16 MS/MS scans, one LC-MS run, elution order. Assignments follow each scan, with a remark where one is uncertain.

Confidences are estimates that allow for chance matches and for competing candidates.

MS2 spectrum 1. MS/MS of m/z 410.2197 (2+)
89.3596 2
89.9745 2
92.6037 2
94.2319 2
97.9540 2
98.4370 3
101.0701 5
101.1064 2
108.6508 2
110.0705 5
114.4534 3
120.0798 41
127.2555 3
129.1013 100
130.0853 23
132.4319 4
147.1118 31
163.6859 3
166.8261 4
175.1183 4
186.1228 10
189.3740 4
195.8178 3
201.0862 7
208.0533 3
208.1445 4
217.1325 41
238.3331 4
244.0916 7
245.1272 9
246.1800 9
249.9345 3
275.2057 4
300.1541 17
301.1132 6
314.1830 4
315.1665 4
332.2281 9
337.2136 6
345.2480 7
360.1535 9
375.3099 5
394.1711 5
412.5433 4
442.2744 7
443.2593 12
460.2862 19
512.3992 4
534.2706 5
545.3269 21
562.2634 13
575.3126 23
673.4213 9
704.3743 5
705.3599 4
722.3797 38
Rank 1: PFDQGKK 0.99
Peak identities: immonium Q (101.07) | immonium K (101.11) | immonium F (120.08) | y1-H2O (129.10) | y1-NH3 (130.09) | y1 (147.11) | GK internal (186.12) | a2 (217.13) | DQ internal (244.09) | b2 (245.13) | y2 (275.21) | DQG internal (301.11) | QGK internal (314.18) | y3 (332.23) | b3 (360.15) | y4-H2O (442.27) | y4-NH3 (443.26) | y4 (460.29) | y5 (575.31) | y6-H2O (704.37) | y6-NH3 (705.36) | y6 (722.38)

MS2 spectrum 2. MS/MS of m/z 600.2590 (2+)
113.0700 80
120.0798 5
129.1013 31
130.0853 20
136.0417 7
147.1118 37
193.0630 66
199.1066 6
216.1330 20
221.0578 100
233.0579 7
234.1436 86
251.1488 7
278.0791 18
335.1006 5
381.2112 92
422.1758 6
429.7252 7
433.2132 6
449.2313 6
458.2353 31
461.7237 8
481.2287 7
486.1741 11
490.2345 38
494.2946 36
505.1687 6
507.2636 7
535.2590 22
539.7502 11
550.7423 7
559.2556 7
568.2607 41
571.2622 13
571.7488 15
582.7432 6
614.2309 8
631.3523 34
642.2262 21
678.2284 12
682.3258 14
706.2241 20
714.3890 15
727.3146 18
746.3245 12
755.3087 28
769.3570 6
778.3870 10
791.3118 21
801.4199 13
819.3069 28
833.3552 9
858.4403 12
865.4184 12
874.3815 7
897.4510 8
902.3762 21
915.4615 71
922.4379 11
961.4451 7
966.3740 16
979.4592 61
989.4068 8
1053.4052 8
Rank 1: GM[Dioxidation]GGSM[Oxidation]HIFSK 0.90
Peak identities: immonium F (120.08) | y1-H2O (129.10) | y1-NH3 (130.09) | y1 (147.11) | a2 (193.06) | y2-H2O (216.13) | b2 (221.06) | y2 (234.14) | HI internal (251.15) | b3 (278.08) | b4 (335.10) | y3 (381.21) | y8-CH4SO^2 (429.73) | y7^2 (433.21) | y9-CH4SO^2 (458.24) | y8^2 (461.72) | y9-H2O^2 (481.23) | y9^2 (490.23) | y4 (494.29) | b6-CH4SO (505.17) | y10-CH4SO^2 (539.75) | prec-CH4SO^2 (568.26) | y10^2 (571.75) | y5 (631.35) | b7-CH4SO (642.23) | a7 (678.23) | b7 (706.22) | y6-CH4SO (714.39) | b8-CH4SO (755.31) | y6 (778.39) | a8 (791.31) | y7-CH4SO (801.42) | b8 (819.31) | y8-CH4SO (858.44) | y7 (865.42) | b9-CH4SO (902.38) | y9-CH4SO (915.46) | y8 (922.44) | y9-H2O (961.45) | b9 (966.37) | y9 (979.46) | b10-CH4SO (989.41) | b10 (1053.41)

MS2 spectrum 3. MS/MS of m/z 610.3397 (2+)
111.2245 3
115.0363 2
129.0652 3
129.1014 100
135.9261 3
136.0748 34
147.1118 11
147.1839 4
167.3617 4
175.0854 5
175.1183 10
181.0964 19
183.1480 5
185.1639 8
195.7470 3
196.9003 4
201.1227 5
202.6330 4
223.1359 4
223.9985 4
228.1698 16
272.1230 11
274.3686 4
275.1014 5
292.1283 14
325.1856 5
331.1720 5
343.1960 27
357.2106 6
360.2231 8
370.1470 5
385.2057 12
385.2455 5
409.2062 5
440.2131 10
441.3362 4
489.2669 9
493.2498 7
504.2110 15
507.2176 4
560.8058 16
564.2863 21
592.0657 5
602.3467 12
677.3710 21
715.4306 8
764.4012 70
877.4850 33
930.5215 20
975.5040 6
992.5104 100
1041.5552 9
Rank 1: VKDISLAAW[Trp->Kynurenin]GR 0.85
Peak identities: y1 (175.12) | IS internal (201.12) | b2 (228.17) | b3-H2O (325.19) | b3 (343.20) | KDI internal (357.21) | ISLA internal (385.25) | y4 (493.25) | y10^2 (560.81) | y5 (564.29) | y6 (677.37) | y7 (764.40) | y8 (877.49) | y9 (992.51)

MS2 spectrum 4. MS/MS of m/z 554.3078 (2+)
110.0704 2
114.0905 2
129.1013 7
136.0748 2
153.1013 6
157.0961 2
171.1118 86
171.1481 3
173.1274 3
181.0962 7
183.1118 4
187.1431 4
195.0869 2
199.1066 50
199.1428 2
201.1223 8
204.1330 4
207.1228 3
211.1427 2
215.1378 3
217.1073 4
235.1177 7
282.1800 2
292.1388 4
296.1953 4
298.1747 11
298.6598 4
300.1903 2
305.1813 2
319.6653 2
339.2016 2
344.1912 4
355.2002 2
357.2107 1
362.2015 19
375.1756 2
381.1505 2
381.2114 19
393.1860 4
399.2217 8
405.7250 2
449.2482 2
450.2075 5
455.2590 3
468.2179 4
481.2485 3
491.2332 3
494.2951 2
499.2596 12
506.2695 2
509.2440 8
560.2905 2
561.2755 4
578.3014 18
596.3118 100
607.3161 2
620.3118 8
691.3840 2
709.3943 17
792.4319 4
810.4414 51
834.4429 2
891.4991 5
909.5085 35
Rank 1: [Acetyl]-GVVTLPHGTGK 0.80
Peak identities: immonium H (110.07) | y1-H2O (129.10) | a2 (171.11) | VV-CO internal (171.15) | VT-CO internal (173.13) | b2-H2O (181.10) | VT-H2O internal (183.11) | TL-CO internal (187.14) | HG internal (195.09) | b2 (199.11) | VV internal (199.14) | VT internal (201.12) | y2 (204.13) | PH-CO internal (207.12) | LP internal (211.14) | TL internal (215.14) | PH internal (235.12) | VVT-H2O internal (282.18) | PHG internal (292.14) | b3 (298.17) | y6^2 (298.66) | VVT internal (300.19) | y3 (305.18) | y4-H2O (344.19) | y7^2 (355.20) | y4 (362.20) | b4-H2O (381.21) | PHGT internal (393.19) | b4 (399.22) | y8^2 (405.73) | TLPH internal (449.25) | PHGTG internal (450.21) | y9^2 (455.26) | y5-H2O (481.25) | b5-H2O (494.30) | y5 (499.26) | y6-H2O (578.30) | y6 (596.31) | y7-H2O (691.38) | y7 (709.39) | y8-H2O (792.43) | y8 (810.44) | y9-H2O (891.50) | y9 (909.51)

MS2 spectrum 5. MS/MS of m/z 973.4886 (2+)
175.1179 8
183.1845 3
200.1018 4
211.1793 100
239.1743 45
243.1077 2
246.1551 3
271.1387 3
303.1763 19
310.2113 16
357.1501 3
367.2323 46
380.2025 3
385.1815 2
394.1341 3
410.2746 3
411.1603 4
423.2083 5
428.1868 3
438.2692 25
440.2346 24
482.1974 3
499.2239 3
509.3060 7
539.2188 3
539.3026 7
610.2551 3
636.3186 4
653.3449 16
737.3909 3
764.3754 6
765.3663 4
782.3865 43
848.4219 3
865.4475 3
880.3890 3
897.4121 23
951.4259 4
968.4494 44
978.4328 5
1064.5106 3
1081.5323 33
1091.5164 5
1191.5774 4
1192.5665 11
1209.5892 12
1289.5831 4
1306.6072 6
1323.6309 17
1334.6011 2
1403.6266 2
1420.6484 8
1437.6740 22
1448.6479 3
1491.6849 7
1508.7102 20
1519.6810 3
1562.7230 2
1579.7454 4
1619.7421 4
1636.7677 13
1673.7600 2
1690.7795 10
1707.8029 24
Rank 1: [Delta:H(2)C(2)]-VIAGAANNQLADENVHGAR 0.90
Peak identities: y1 (175.12) | AGA internal (200.10) | a2 (211.18) | b2 (239.17) | NQ internal (243.11) | y2 (246.16) | AGAA internal (271.14) | y3 (303.18) | b3 (310.21) | NNQ internal (357.15) | b4 (367.23) | a5 (410.27) | y4-NH3 (423.21) | ANNQ internal (428.19) | b5 (438.27) | y4 (440.23) | b6 (509.31) | y5 (539.30) | y6-NH3 (636.32) | y6 (653.34) | b8 (737.39) | y7-H2O (764.38) | y7-NH3 (765.37) | y7 (782.39) | b9-NH3 (848.42) | b9 (865.45) | y8-NH3 (880.39) | y8 (897.41) | y9-NH3 (951.43) | y9 (968.45) | y10-NH3 (1064.51) | y10 (1081.53) | y11-H2O (1191.58) | y11-NH3 (1192.57) | y11 (1209.59) | y12-NH3 (1306.61) | y12 (1323.63) | y13-NH3 (1420.65) | y13 (1437.67) | y14-NH3 (1491.68) | y14 (1508.71) | y15-NH3 (1562.72) | y15 (1579.75) | y16-NH3 (1619.74) | y16 (1636.77) | y17-NH3 (1690.78) | y17 (1707.80)

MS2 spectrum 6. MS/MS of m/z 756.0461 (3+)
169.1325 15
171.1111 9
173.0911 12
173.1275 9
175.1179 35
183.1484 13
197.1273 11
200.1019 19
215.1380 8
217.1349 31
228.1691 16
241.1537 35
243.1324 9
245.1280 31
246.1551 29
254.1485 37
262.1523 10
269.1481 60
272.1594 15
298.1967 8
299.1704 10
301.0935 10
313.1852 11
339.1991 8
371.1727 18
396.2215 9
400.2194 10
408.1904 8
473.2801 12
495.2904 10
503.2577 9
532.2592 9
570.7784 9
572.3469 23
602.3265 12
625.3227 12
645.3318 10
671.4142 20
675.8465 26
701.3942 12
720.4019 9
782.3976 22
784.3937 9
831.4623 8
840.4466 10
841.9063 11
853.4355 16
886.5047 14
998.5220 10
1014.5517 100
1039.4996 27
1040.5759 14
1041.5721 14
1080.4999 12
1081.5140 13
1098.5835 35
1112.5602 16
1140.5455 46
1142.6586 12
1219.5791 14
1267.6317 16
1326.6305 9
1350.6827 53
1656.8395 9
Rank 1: ATVAQIATC[Carbamidomethyl]PITGEAHLYH[Carbamidomethyl]R 0.70
Peak identities: b2 (173.09) | y1 (175.12) | b3-H2O (254.15) | b3 (272.16) | VAQ internal (299.17) | AQI internal (313.19) | C[Carbamidomethyl]PI internal (371.17) | TVAQ internal (400.22) | y3 (532.26) | y9^2 (570.78) | y11^2 (675.85) | y5 (782.40) | y14^2 (841.91) | y6 (853.44) | y8 (1039.50) | y9 (1140.55) | b13-NH3 (1267.63) | y11 (1350.68)

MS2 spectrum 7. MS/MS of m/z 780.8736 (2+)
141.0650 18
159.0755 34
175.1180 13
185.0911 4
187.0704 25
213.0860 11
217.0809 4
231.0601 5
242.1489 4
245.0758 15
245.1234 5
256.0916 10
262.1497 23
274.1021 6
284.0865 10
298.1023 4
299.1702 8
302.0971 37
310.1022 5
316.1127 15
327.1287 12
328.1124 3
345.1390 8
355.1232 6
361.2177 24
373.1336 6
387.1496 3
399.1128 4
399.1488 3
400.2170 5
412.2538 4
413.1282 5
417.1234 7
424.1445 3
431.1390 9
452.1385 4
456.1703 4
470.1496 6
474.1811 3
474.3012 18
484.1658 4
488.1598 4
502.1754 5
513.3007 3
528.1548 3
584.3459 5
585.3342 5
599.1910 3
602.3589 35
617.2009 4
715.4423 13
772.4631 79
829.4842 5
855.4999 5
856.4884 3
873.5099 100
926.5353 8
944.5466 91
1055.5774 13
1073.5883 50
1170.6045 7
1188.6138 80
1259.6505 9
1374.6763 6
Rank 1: ADN[Deamidated]ADEATGIQIVSR 0.99
Peak identities: a2 (159.08) | y1 (175.12) | b2 (187.07) | DE-CO internal (217.08) | DN[Deamidated] internal (231.06) | IQ internal (242.15) | DE internal (245.08) | y2-NH3 (245.12) | y2 (262.15) | a3 (274.10) | b3-H2O (284.09) | ADE-H2O internal (298.10) | GIQ internal (299.17) | b3 (302.10) | ADE internal (316.11) | a4 (345.14) | b4-H2O (355.12) | y3 (361.22) | b4 (373.13) | ADEA internal (387.15) | TGIQ internal (400.22) | GIQI internal (412.25) | DN[Deamidated]AD internal (417.12) | N[Deamidated]ADE internal (431.14) | b5-H2O (470.15) | y4 (474.30) | b5 (488.16) | y5-H2O (584.35) | y5-NH3 (585.33) | b6-H2O (599.19) | y5 (602.36) | b6 (617.20) | y6 (715.44) | y7 (772.46) | y8-H2O (855.50) | y8-NH3 (856.49) | y8 (873.51) | y9-H2O (926.54) | y9 (944.55) | y10-H2O (1055.58) | y10 (1073.59) | y11-H2O (1170.60) | y11 (1188.61) | y12 (1259.65) | y13 (1374.68)

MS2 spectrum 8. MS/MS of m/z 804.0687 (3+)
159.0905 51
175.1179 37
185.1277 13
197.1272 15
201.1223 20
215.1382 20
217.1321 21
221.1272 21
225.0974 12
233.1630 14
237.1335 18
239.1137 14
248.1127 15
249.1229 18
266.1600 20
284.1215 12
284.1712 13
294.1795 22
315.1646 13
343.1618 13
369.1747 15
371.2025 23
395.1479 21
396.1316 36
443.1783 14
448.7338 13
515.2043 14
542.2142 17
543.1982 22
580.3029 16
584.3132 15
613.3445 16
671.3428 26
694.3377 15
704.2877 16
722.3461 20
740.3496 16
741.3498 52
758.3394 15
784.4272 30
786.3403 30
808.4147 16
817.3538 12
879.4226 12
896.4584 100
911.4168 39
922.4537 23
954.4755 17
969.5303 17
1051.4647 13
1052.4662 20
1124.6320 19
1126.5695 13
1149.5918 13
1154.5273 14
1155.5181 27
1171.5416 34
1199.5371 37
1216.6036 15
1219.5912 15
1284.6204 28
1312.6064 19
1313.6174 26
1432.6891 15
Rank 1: VHTEIIDNVSEYIPGEFYKR with an M+1 precursor 0.85
Peak identities: y1 (175.12) | b2 (237.13) | PGE internal (284.12) | IDN internal (343.16) | y7^2 (448.73) | b5 (580.30) | y4 (613.34) | PGEFYK internal (722.35) | b7 (808.41) | y7-NH3 (879.42) | y7 (896.46) | b8 (922.45) | b11-H2O (1219.59) | y10-NH3 (1284.62)

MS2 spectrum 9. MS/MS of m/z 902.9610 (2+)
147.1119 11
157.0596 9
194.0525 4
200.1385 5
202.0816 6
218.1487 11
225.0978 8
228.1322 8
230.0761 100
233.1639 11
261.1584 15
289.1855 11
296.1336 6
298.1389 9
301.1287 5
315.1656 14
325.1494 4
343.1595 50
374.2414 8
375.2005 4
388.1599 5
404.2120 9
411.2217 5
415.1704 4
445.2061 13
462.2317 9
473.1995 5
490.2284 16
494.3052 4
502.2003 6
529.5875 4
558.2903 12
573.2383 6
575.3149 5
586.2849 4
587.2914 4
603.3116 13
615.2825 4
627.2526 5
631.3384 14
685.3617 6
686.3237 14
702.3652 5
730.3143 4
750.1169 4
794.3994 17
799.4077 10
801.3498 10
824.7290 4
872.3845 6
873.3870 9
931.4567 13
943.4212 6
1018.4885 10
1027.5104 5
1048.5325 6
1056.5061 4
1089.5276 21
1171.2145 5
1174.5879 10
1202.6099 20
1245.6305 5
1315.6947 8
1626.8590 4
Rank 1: NN[Deamidated]LFLLASHYNIDAAK 0.80; else N[Deamidated]NLFLLASHYNIDAAK 0.15
The peaks do not settle the modification site.
Peak identities, assuming the first: y1 (147.11) | y2-H2O (200.14) | a2 (202.08) | y2 (218.15) | SH internal (225.10) | NI internal (228.13) | b2 (230.08) | LF-CO internal (233.16) | LF internal (261.16) | y3 (289.19) | ASH internal (296.13) | HY internal (301.13) | a3 (315.17) | b3-H2O (325.15) | b3 (343.16) | LFL internal (374.24) | SHY internal (388.16) | y4 (404.21) | HYN internal (415.17) | a4 (462.23) | b4-NH3 (473.20) | b4 (490.23) | SHYN internal (502.20) | a5 (575.31) | b5-NH3 (586.28) | b5 (603.31) | y6 (631.34) | y7 (794.40) | y8 (931.46) | y9 (1018.49) | y10 (1089.53) | b10 (1174.59) | y11 (1202.61) | y12 (1315.69)

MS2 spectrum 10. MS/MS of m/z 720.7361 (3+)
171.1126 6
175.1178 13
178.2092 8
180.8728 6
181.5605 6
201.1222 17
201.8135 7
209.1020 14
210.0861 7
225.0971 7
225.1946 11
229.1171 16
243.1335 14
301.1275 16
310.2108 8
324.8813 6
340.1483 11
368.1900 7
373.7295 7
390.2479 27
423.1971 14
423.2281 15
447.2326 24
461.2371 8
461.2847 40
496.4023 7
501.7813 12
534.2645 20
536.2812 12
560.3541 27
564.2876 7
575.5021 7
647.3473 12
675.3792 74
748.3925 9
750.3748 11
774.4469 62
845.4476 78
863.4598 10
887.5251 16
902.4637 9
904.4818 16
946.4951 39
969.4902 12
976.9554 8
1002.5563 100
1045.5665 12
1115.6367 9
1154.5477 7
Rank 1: [Delta:H(2)C(2)]-LIHAVDVIDIVTPTLSHYK 0.85
Peak identities: AV internal (171.11) | VT internal (201.12) | HA internal (209.10) | SH internal (225.10) | a2 (225.19) | ID internal (229.12) | HY internal (301.13) | b3 (390.25) | HAVD internal (423.20) | y7^2 (423.23) | y3 (447.23) | b4 (461.28) | b9^2 (501.78) | y4 (534.26) | PTLSH internal (536.28) | b5 (560.35) | y5 (647.35) | b6 (675.38) | y6 (748.39) | b7 (774.45) | y7 (845.45) | b8 (887.53) | y8 (946.50) | b9 (1002.56) | y9 (1045.57) | b10 (1115.64)

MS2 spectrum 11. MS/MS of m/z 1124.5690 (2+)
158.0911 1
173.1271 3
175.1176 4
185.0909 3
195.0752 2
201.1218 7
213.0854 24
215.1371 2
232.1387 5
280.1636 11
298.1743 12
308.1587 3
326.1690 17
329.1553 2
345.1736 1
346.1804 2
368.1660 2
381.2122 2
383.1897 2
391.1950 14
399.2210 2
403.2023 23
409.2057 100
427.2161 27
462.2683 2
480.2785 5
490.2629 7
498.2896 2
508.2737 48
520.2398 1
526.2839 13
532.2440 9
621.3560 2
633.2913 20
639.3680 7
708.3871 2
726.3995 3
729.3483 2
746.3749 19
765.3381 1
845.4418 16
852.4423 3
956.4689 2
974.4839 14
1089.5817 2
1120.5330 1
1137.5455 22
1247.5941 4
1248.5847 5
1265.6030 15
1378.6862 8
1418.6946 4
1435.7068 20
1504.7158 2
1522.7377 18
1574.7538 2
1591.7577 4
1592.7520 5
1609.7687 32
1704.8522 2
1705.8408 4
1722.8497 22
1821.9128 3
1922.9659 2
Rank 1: [Delta:H(2)C(2)]-EGITVLSSGLQYEVLTEGNGR 0.90
Peak identities: y1-NH3 (158.09) | TV-CO internal (173.13) | y1 (175.12) | a2 (185.09) | b2-H2O (195.08) | TV internal (201.12) | b2 (213.09) | IT internal (215.14) | y2 (232.14) | a3 (298.17) | b3-H2O (308.16) | b3 (326.17) | y3-NH3 (329.16) | LSSG internal (345.17) | y3 (346.18) | a4 (399.22) | y4 (403.20) | b4-H2O (409.21) | b4 (427.22) | a5 (498.29) | b5-H2O (508.27) | QYEV internal (520.24) | b5 (526.28) | y5 (532.24) | b6-H2O (621.36) | y6 (633.29) | b6 (639.37) | b7-H2O (708.39) | b7 (726.40) | y7-NH3 (729.35) | y7 (746.37) | y8 (845.44) | b9-H2O (852.44) | y9-H2O (956.47) | y9 (974.48) | y10 (1137.55) | y11-H2O (1247.59) | y11-NH3 (1248.58) | y11 (1265.60) | y12 (1378.69) | y13 (1435.71) | y14-H2O (1504.72) | y14 (1522.74) | y15-H2O (1591.76) | y15-NH3 (1592.75) | y15 (1609.77) | y16-H2O (1704.85) | y16-NH3 (1705.84) | y16 (1722.85) | y17 (1821.91) | y18 (1922.97)

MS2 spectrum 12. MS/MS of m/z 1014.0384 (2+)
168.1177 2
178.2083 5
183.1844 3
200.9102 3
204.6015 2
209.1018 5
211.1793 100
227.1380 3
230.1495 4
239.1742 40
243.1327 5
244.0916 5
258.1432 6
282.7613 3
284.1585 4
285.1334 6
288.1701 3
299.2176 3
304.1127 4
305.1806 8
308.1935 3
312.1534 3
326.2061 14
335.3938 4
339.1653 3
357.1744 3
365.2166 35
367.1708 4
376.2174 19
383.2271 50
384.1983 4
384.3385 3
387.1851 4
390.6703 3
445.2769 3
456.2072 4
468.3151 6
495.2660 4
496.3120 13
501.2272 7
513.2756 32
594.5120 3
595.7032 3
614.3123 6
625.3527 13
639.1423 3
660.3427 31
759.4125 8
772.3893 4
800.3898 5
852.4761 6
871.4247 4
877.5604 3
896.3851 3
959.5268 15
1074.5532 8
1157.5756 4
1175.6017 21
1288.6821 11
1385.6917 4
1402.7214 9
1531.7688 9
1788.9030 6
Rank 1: [Delta:H(2)C(2)]-VISGLENITDSIVFHAGTK 0.90
Peak identities: HA internal (209.10) | a2 (211.18) | y2-H2O (230.15) | b2 (239.17) | LE internal (243.13) | EN internal (244.09) | ISG internal (258.14) | FH internal (285.13) | TDS internal (304.11) | y3 (305.18) | b3-H2O (308.19) | b3 (326.21) | LEN-H2O internal (339.17) | LEN internal (357.17) | b4-H2O (365.22) | HAGT internal (367.17) | y4 (376.22) | b4 (383.23) | VFH internal (384.20) | SGLE internal (387.19) | a5 (468.32) | y5-H2O (495.27) | b5 (496.31) | y5 (513.28) | b6 (625.35) | y6 (660.34) | y7 (759.41) | b8 (852.48) | y9 (959.53) | y10 (1074.55) | y11 (1175.60) | y12 (1288.68) | y13-NH3 (1385.69) | y13 (1402.72) | y14 (1531.77) | y17 (1788.90)

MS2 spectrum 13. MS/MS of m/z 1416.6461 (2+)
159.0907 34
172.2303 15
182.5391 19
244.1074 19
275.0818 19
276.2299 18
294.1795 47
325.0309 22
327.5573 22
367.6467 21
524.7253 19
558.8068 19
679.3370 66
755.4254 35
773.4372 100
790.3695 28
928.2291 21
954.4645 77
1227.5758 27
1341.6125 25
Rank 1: IGIFGWSYGGFM[Oxidation]ASNC[Carbamidomethyl]IFQGNDVFK with an M+1 precursor 0.40; else IGIFGW[Oxidation]SYGGFMASNC[Carbamidomethyl]IFQGNDVFK with an M+1 precursor 0.15
The peaks do not settle the modification site.
Peak identities, assuming the first: immonium W (159.09) | GW internal (244.11) | NC[Carbamidomethyl] internal (275.08) | y2 (294.18) | y6 (679.34) | y7-NH3 (790.37) | y8 (954.46) | y10 (1227.58) | y11 (1341.61)

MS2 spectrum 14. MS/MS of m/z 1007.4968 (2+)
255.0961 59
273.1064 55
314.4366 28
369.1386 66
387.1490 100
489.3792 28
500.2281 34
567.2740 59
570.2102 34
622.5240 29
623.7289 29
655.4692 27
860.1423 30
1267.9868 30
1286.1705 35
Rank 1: [Acetyl]-TENIYNTTLEIIDYAAK 0.35
Peak identities: b2-H2O (255.10) | b2 (273.11) | b3-H2O (369.14) | b3 (387.15) | b4 (500.23) | y5 (567.27)

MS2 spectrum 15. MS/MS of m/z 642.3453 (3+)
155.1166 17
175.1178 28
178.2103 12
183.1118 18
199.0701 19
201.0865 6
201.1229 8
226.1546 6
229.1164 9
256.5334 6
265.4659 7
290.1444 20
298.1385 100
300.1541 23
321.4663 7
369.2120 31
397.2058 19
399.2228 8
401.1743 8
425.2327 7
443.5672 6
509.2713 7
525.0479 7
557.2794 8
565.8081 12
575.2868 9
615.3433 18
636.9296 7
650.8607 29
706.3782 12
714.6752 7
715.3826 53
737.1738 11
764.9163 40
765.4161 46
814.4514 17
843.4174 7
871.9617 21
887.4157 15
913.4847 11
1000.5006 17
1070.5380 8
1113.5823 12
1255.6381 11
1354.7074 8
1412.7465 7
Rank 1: [Delta:H(2)C(2)]-VGDVVEAVILTLDREDR 0.80
Peak identities: a2 (155.12) | y1 (175.12) | b2 (183.11) | EA internal (201.09) | VE-CO internal (201.12) | VE internal (229.12) | y2 (290.14) | b3 (298.14) | VEA internal (300.15) | a4 (369.21) | b4 (397.21) | VVEA internal (399.22) | y3-H2O (401.17) | y8^2 (509.27) | y4-H2O (557.28) | y9^2 (565.81) | y4 (575.29) | y10^2 (615.34) | y11^2 (650.86) | y12-H2O^2 (706.38) | y12^2 (715.38) | y13^2 (764.92) | y13^2 13C (765.42) | y14^2 (814.45) | y15^2 (871.96) | y7-NH3 (887.42) | y8-NH3 (1000.50) | y9-NH3 (1113.58)

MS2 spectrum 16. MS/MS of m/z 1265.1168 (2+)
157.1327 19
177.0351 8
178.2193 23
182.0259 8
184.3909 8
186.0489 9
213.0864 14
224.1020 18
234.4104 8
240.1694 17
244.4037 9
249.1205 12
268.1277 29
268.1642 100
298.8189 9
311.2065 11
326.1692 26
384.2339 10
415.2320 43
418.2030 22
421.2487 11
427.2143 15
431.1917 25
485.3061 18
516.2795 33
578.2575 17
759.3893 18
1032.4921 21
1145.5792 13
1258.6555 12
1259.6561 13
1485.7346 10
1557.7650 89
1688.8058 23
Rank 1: [Delta:H(2)C(2)]-IQFTPDLMPSDILGSEILDENR 0.40
Peak identities: PD internal (213.09) | a2 (240.17) | FT internal (249.12) | b2 (268.16) | PDL internal (326.17) | b3 (415.23) | y3 (418.20) | TPDL internal (427.21) | b4 (516.28) | y6 (759.39) | y9 (1032.49) | y10 (1145.58) | y11 (1258.66) | y11 13C (1259.66) | y14 (1557.77) | y15 (1688.81)

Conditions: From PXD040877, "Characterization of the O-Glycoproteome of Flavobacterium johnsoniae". Material from Flavobacterium johnsoniae UW101 was analysed. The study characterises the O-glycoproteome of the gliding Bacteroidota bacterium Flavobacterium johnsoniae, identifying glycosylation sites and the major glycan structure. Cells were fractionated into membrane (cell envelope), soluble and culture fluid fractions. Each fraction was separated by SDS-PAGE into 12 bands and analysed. Conditions of this sample: strain: UW101; material: soluble fraction; extract: SDS-PAGE gel bands, trypsin digest. Digest: trypsin. Source instrument: Orbitrap Fusion Lumos.